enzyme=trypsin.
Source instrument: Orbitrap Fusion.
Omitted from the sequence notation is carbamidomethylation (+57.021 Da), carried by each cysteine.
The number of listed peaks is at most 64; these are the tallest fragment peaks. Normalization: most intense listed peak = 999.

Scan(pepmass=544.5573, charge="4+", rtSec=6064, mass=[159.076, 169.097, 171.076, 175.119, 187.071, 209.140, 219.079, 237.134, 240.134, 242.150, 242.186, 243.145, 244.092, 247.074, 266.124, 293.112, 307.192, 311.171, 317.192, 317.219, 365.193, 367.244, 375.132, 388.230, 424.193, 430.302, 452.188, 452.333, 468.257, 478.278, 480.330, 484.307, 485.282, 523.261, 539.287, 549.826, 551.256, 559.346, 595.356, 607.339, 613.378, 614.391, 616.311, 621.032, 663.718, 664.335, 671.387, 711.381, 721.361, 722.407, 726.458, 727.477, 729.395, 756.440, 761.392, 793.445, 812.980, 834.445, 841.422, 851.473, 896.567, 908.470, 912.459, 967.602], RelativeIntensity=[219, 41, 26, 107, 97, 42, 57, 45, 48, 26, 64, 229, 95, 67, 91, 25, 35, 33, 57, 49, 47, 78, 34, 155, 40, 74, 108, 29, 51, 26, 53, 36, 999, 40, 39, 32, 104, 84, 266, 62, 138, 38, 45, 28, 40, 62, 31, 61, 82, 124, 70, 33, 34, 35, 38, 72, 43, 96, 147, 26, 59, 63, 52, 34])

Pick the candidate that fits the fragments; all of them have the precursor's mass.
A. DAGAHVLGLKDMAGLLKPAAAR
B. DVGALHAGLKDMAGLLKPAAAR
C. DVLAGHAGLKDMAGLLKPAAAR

Select A (DAGAHVLGLKDMAGLLKPAAAR). Matched b and y ions per candidate: 26 for A, 19 for B and 19 for C.

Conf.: very strong, 99%
Peaks accounted for: 159.08 a2, 169.10 internal PA, 175.12 y1, 187.07 b2, 209.14 internal HV-CO, 219.08 internal DM-CO, 237.13 internal HV, 240.13 internal PAA, 242.15 internal AGL, 242.19 internal LK, 243.15 y5(2+), 244.09 b3, 247.07 internal DM, 266.12 internal GAH, 307.19 y6(2+), 311.17 internal PAAA, 317.19 y3, 365.19 internal GAHV, 375.13 internal DMAG, 388.23 y4, 424.19 a5, 452.19 b5, 468.26 y5-NH3, 484.31 y10(2+), 485.28 y5, 523.26 a6, 539.29 b11(2+), 549.83 y11(2+), 551.26 b6, 607.34 y12(2+), 613.38 y6, 621.03 y18(3+), 663.72 y20(3+), 664.34 b7, 671.39 y13(2+), 721.36 b8, 726.46 y7, 756.44 y15(2+), 812.98 y16(2+), 834.45 b9, 896.57 y9, 967.60 y10